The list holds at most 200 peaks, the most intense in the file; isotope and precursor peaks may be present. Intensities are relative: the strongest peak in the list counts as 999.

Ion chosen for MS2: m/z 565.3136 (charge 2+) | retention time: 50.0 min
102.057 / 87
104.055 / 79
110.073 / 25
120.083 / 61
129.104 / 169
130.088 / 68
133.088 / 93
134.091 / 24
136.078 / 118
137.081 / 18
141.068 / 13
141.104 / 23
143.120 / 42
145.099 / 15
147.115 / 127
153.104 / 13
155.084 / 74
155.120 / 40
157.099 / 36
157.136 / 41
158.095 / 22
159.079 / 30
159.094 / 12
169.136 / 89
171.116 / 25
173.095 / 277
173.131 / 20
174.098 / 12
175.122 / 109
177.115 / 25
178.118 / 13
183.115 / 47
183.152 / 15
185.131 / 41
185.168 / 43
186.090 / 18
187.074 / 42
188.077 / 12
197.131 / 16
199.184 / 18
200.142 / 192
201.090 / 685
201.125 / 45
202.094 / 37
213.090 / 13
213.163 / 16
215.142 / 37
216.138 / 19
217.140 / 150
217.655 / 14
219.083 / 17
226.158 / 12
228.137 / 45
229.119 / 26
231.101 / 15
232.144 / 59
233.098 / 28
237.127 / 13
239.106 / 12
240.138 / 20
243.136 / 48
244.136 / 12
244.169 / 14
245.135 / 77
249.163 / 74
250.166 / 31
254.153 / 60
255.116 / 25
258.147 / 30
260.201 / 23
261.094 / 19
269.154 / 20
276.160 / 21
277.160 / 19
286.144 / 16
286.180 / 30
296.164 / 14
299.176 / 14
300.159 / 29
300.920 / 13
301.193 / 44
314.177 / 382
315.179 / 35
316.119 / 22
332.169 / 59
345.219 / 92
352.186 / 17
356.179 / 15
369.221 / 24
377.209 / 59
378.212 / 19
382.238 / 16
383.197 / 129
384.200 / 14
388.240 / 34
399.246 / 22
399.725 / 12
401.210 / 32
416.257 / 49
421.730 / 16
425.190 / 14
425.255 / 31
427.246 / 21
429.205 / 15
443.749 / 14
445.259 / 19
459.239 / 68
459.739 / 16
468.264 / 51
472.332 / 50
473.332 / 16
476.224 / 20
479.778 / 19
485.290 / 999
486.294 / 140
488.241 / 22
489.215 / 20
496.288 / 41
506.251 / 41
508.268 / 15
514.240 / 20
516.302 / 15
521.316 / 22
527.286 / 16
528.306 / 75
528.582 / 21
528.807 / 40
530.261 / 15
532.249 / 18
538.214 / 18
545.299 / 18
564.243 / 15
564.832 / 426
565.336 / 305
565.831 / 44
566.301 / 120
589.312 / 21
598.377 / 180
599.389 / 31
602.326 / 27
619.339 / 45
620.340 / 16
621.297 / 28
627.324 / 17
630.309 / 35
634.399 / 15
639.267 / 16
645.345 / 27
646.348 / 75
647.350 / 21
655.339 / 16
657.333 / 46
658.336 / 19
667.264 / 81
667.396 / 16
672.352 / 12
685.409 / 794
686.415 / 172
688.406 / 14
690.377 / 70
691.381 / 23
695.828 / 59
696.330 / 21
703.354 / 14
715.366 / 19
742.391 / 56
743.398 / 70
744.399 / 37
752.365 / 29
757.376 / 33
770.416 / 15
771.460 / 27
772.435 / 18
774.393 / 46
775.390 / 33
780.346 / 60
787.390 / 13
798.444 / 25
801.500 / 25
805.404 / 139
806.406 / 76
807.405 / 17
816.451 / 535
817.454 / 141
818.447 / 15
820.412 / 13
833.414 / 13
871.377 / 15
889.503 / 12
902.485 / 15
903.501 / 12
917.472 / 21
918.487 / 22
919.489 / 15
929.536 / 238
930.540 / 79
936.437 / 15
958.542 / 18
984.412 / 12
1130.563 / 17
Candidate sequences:
  AELMSLPGVGR (99%)
PTMs: none
Chemical formula: C48H84N14O15S
Calculated mass: 1128.5961 Da
Share of listed intensity explained: 52%
Protein match: Endonuclease III (nth, A0A2R8A118)
Protein positions: 110-120
Protein's organism: Carnobacterium divergens
Peaks accounted for: y5 at 485.290; y7 at 685.409; b2 at 201.090; y8 at 816.451; b3 at 314.177; a2 at 173.095; y9 at 929.536; y6 at 598.377; y7 13C at 686.415; internal-GV-CO at 129.104; internal-LM-CO at 217.140; y8 13C at 817.454; y5 13C at 486.294; y1 at 175.122; imm E at 102.057; imm M at 104.055; y9 13C at 930.540; internal-LM at 245.135; internal-PG at 155.084; internal-PGV at 254.153; internal-LMS at 332.169; y2 at 232.144; b7 at 742.391; y5-NH3 at 468.264; internal-EL at 243.136; internal-SL-H2O at 183.115; internal-SL at 201.125; internal-EL-CO at 215.142; b2 13C at 202.094; internal-GV at 157.099; b3 13C at 315.179; y4 at 388.240; a3 at 286.180; y8-H2O at 798.444; y1-NH3 at 158.095; internal-SL-CO at 173.131; b5-H2O at 514.240; b5 at 532.249; b6-H2O at 627.324; internal-MS at 219.083; y7-H2O at 667.396; b3-H2O at 296.164; a2 13C at 174.098; y8-H2O++ at 399.725

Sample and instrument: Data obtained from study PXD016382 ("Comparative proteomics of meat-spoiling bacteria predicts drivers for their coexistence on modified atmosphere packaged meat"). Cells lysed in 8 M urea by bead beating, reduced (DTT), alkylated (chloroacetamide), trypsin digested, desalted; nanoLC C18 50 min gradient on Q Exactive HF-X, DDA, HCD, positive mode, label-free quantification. The sample: material: bacterial cells; medium: meat simulation medium; time: exponential growth phase. Enzyme: trypsin. Instrument used: Q Exactive HF-X. Fragmentation used: HCD.